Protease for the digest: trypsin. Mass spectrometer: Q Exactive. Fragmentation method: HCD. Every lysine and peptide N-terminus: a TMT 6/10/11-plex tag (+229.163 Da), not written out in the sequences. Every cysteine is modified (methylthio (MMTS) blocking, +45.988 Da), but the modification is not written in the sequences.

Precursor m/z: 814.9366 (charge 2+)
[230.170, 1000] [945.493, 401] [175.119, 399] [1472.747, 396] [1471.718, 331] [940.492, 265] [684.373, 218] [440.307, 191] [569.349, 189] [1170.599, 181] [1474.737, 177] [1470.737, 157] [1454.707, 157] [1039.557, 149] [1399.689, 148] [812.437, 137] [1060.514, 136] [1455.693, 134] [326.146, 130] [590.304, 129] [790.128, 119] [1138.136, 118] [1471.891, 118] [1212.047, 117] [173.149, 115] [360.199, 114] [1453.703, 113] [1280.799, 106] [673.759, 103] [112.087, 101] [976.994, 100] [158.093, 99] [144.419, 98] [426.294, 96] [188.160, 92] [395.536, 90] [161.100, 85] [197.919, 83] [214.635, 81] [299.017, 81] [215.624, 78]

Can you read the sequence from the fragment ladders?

For the precursor at m/z 814.9366 in charge state 2+, the neutral mass is 1627.859 Da.

Beginning at water plus a proton (19.018), read the y ions from the C-terminus:
y1 175.119: +156.101 = R
y3 360.199: +185.080 = a gap that may be A + N, or G + Q (this step gives no order)
y5 590.304: +230.105 = a gap that may be E + T, or M + V (this step gives no order)
y? 945.493: +355.189 = an unassigned stretch
y? 1060.514: +115.021 = D
From the last y ion to the intact peptide (MH+): 568.35 = an unassigned stretch

Beginning at a proton (1.007), read the b ions from the N-terminus:
b2 440.307: +439.300 = a gap that may be L/I + P, after taking off the terminal +229.16 (this step gives no order)
b3 569.349: +129.042 = E
b4 684.373: +115.024 = D
b5 812.437: +128.064 = Q
b6 940.492: +128.055 = Q
b7 1039.557: +99.065 = V
b8 1170.599: +131.042 = M

Between the cleavages of b 1170.599 and y 360.199, by the precursor mass: 99.08 = V

Combined: [gap 439.300]EDQQVMV[gap 185.080]R. These steps give only the mass of each gap.

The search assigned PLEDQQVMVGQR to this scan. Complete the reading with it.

439.300 Da is (tmt)-PL, whose residues add up to 439.300.
185.080 Da is GQ, whose residues add up to 185.080.
The whole peptide comes to 1627.855 Da, against 1627.859 measured.

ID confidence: secure
Peak assignments:
imm(R-NH3): 112.087
y1-NH3: 158.093
y1: 175.119
whole tag: 230.170
y3: 360.199
b2: 440.307
b3: 569.349
y5: 590.304
b4: 684.373
b5: 812.437
b6: 940.492
y8: 945.493
b7: 1039.557
y9: 1060.514
b8: 1170.599